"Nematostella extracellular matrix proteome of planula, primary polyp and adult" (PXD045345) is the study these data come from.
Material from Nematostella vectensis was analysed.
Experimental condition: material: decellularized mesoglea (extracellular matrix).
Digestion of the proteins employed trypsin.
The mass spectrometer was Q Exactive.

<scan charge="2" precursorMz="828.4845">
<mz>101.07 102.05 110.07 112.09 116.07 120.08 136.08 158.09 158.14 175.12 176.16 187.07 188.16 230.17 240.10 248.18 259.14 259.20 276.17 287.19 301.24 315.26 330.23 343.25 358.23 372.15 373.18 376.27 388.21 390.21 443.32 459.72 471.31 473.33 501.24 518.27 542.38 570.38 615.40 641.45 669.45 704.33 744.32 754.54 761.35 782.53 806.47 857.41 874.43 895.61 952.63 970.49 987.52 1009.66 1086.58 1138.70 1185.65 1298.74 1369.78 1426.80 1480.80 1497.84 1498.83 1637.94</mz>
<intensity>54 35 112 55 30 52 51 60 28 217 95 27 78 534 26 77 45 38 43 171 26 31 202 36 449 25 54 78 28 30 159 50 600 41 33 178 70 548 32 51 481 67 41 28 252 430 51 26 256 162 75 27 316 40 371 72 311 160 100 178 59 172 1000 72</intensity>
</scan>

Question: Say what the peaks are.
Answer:
| m/z | ion |
|---|---|
| 101.07 | imm Q |
| 102.05 | imm E |
| 112.09 | imm R-NH3 |
| 158.09 | y1-NH3 |
| 175.12 | y1 |
| 187.07 | internal GE |
| 230.17 | cleaved tag |
| 259.14 | y2-NH3 |
| 259.20 | a1 |
| 276.17 | y2 |
| 287.19 | b1 |
| 330.23 | a2 |
| 358.23 | b2 |
| 372.15 | internal EQN |
| 373.18 | y3-NH3 |
| 390.21 | y3 |
| 443.32 | a3 |
| 471.31 | b3 |
| 501.24 | y4-NH3 |
| 518.27 | y4 |
| 542.38 | a4 |
| 570.38 | b4 |
| 641.45 | a5 |
| 669.45 | b5 |
| 704.33 | y6 |
| 744.32 | y7-NH3 |
| 754.54 | a6 |
| 761.35 | y7 |
| 782.53 | b6 |
| 857.41 | y8-NH3 |
| 874.43 | y8 |
| 895.61 | b7 |
| 952.63 | b8 |
| 970.49 | y9-NH3 |
| 987.52 | y9 |
| 1009.66 | b9 |
| 1086.58 | y10 |
| 1138.70 | b10 |
| 1185.65 | y11 |
| 1298.74 | y12 |
| 1369.78 | y13 |

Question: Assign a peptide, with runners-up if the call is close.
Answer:
- (tmt)-GAIVVLLGGEQNTR, confident, 99%

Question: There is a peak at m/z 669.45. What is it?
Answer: The m/z 669.45 peak is b5, meaning the first 5 residues (GAIVV), charge 1+.

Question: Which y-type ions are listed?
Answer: y1, y2, y3, y4, y6, y7, y8, y9, y10, y11, y12 and y13.